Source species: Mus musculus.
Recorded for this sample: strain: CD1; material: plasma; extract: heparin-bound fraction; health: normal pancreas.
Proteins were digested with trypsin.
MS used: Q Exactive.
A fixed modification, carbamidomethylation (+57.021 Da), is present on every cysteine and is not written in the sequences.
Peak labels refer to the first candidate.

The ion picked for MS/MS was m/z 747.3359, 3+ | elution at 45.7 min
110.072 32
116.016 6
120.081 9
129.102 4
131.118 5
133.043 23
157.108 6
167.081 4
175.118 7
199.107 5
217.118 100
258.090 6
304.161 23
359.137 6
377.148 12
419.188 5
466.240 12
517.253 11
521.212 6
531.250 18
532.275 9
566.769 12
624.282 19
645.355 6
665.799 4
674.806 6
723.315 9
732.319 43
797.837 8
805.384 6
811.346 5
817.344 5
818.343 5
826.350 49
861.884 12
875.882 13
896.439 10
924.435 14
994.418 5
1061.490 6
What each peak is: 217.118 (y2) | 377.148 (y3) | 466.240 (b4) | 811.346 (b8) | 924.435 (b9) | 1061.490 (b10) | 531.250 (b10 2+) | 566.769 (b11 2+) | 624.282 (b12 2+) | 674.806 (b13 2+) | 732.319 (b14 2+) | 797.837 (b15 2+) | 826.350 (b16 2+) | 875.882 (b17 2+) | 199.107 (y2-H2O) | 359.137 (y3-H2O) | 665.799 (b13-H2O 2+) | 723.315 (b14-H2O 2+) | 817.344 (b16-H2O 2+) | 896.439 (a9) | 258.090 (int CP) | 110.072 (immonium H) | 133.043 (immonium C(cam))
Possible identities:
1. RPPDAGGCLHADTDMGVLCPT	almost certain, 99%
Formula: C91H146N28O32S3
Error: +1.7 ppm
Bonds covered: 13 of 20
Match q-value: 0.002
Organism: Mus musculus
Neutral mass: 2238.986 Da
Termini: one end was not made by the enzyme